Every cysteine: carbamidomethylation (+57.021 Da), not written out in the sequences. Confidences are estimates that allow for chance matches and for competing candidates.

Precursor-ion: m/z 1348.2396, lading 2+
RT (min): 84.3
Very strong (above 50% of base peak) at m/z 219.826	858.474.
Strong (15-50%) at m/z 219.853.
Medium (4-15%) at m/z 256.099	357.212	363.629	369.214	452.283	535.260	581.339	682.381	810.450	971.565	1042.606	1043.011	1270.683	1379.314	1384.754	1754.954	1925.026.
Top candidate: ALTIATEAGLTNGVINNALPLLQEMK (90%)
Modified residues: none
Formula: C118H203N31O38S
Theoretical neutral mass: 2694.4626 Da
Precursor mass error: +0.8 ppm
Share of listed intensity explained: 53%
Backbone bonds with an ion: 7 of 25
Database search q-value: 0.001
Protein match: Leucine-rich PPR motif-containing protein, mitochondrial (bsf, Q9VJ86)
Species: Drosophila melanogaster
Measured neutral mass: 2694.465 Da
Labelled peaks: b5-H2O (452.283) | y4 (535.260) | b7-H2O (682.381) | b9-H2O (810.450) | y7 (858.474) | y8 (971.565) | y9 (1042.606) | y11 (1270.683) | y16 (1754.954) | y18 (1925.026)

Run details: The specimen is from Drosophila melanogaster. Experimental condition: material: flight muscle. Proteolysis: trypsin. Recorded with HCD fragmentation (instrument: Q Exactive HF).